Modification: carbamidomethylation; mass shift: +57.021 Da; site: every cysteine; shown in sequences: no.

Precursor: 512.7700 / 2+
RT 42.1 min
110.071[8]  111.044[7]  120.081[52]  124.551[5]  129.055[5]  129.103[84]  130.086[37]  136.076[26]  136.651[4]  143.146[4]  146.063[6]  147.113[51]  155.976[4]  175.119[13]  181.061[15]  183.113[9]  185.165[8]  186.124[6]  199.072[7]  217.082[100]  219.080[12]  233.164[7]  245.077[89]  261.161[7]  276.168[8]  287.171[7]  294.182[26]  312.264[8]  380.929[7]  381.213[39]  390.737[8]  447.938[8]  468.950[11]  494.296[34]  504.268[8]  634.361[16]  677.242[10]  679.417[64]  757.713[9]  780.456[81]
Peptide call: DETGKISFK - high
PTMs: none; Calculated monoisotopic mass: 1023.5237 Da; Share of listed intensity explained: 74%; Bond coverage: 6 of 8; Neutral mass: 1023.525 Da; Order not shown by the fragments: D1-E2, G4-K5
Explained peaks:
imm F: 120.081
y1-H2O: 129.103
y1-NH3: 130.086
y1: 147.113
int. GK: 186.124
a2: 217.082
b2: 245.077
int. TGK: 287.171
y2: 294.182
y3: 381.213
y7++: 390.737
y4: 494.296
y6: 679.417
y7: 780.456

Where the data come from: Organism: Homo sapiens. The fragmentation method was HCD.